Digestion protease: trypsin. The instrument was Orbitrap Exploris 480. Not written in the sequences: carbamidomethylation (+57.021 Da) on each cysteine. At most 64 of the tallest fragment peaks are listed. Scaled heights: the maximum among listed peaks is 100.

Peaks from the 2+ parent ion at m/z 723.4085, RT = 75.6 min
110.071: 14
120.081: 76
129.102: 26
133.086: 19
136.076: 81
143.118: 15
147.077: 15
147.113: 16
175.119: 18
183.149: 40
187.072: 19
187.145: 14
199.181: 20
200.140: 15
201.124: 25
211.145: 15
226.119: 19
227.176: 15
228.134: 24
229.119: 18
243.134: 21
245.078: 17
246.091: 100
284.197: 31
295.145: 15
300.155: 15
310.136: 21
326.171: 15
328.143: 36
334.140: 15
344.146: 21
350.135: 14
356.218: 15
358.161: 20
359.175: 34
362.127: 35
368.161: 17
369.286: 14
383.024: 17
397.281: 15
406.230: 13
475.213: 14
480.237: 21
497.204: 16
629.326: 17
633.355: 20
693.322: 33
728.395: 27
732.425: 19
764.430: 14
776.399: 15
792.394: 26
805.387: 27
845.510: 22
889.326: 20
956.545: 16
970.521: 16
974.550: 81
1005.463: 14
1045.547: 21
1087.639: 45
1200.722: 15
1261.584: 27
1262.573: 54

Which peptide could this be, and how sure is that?
MNIIELVNIATSK
Conf.: very strong, 99%

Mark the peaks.
- y1-H2O, 129.102
- y1, 147.113
- b2, 246.091
- internal IIE, 356.218
- b3, 359.175
- y4, 406.230
- y6, 633.355
- y7, 732.425
- y8, 845.510
- y9-H2O, 956.545
- y9, 974.550
- y10, 1087.639
- y11, 1200.722

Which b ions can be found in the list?
b2 and b3.

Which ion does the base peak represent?
What appears at m/z 246.091 is b2, namely the first 2 residues (MN), charge 1+.

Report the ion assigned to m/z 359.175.
That peak, m/z 359.175, is b3: the first 3 residues (MNI), charge 1+.